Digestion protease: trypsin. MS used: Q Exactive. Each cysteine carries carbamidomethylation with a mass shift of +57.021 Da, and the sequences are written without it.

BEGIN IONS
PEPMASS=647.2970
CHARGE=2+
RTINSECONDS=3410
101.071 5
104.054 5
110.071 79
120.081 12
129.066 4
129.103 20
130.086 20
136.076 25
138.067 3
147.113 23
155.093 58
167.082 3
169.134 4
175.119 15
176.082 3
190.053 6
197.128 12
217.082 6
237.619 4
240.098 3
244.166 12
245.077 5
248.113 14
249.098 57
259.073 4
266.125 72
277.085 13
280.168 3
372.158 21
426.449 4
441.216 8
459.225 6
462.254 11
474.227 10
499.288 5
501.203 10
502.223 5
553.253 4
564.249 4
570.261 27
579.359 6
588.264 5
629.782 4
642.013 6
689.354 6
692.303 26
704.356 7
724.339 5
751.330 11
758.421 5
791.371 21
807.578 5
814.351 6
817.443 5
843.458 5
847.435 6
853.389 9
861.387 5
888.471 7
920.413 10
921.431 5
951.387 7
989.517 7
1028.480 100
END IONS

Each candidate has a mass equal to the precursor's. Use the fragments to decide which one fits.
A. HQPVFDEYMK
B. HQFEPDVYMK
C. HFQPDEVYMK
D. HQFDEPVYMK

A - HQPVFDEYMK.

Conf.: 0.98
Ions assigned:
101.071  imm. Q
104.054  imm. M
110.071  imm. H
120.081  imm. F
129.103  y(1)-H2O
130.086  y(1)-NH3
136.076  imm. Y
147.113  y(1)
169.134  int PV-CO
197.128  int PV
217.082  int DE-CO
245.077  int DE
248.113  b(2)-H2O
249.098  b(2)-NH3
266.125  b(2)
441.216  y(3)
459.225  int PVFD
462.254  b(4)
570.261  y(4)
588.264  int PVFDE
724.339  b(6)
751.330  int PVFDEY
814.351  y(6)-H2O
853.389  b(7)
1028.480  y(8)